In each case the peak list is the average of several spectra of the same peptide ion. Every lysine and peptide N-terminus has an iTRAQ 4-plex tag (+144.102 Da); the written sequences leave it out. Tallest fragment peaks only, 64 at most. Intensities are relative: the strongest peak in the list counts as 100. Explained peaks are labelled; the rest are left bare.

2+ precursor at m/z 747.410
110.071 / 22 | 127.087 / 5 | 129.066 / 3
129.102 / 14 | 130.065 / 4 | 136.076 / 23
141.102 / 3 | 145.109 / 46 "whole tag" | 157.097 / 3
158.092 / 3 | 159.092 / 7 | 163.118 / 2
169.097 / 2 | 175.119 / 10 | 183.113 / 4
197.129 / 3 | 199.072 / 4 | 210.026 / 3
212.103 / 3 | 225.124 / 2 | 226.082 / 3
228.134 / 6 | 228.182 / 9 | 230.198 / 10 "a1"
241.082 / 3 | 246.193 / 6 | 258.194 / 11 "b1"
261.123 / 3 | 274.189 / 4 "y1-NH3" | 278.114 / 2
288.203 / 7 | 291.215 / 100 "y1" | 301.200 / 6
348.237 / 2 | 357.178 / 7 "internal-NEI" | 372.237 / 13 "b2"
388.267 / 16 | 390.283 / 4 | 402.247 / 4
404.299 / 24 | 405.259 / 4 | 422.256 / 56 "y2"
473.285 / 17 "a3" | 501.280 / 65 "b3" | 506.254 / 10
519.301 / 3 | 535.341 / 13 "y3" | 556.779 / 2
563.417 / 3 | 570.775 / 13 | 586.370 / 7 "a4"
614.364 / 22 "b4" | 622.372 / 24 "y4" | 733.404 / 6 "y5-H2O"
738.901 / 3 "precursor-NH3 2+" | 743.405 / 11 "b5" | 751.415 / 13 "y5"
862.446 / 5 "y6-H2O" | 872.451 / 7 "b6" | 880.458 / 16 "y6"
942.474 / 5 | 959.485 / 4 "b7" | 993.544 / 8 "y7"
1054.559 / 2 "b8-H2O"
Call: LNEIEESIMK
Conf.: 0.99
Next best: none
Formula: C59[13C]6H112N14[15N]2O21S | Theoretical neutral mass: 1492.8051 Da | Matched intensity: 65% | Bonds covered: 9 of 9

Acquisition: Organism of origin: Plasmodium falciparum. The method of fragmentation was HCD.